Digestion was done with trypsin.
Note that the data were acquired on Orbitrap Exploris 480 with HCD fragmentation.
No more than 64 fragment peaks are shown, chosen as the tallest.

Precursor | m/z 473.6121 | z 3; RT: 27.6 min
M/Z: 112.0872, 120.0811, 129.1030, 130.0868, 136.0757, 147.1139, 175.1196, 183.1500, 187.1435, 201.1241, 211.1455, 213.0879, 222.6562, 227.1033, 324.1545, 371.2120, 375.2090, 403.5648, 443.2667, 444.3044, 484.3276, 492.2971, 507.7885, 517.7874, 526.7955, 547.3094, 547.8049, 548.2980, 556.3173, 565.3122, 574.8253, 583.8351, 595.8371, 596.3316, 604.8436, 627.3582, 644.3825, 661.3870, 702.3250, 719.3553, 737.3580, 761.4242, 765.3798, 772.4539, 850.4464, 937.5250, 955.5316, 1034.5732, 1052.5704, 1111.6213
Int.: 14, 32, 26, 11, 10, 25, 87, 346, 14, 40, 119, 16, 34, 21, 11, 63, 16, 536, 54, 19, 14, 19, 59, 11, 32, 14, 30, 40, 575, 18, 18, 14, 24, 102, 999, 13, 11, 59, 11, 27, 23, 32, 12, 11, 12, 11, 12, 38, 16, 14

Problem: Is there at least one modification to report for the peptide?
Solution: No reportable modification.

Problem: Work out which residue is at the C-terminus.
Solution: That is arginine (R).

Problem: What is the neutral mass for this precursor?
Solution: Result 1417.814 Da; calc: (m/z − 1.00728) × 3.

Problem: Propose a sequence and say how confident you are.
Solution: PLPPELQAELRR
Certainty: 99%

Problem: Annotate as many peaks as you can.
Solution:
* 112.0872 = immonium R-NH3
* 175.1196 = y1
* 183.1500 = a2
* 211.1455 = b2
* 222.6562 = y3 2+
* 227.1033 = PE internal
* 324.1545 = PPE internal
* 371.2120 = y9 3+
* 403.5648 = y10 3+
* 443.2667 = y7 2+
* 444.3044 = y3
* 507.7885 = y8 2+
* 547.3094 = y9-H2O 2+
* 547.8049 = y9-NH3 2+
* 556.3173 = y9 2+
* 595.8371 = y10-H2O 2+
* 596.3316 = y10-NH3 2+
* 604.8436 = y10 2+
* 627.3582 = y5-NH3
* 644.3825 = y5
* 661.3870 = y11 2+
* 772.4539 = y6
* 1111.6213 = y9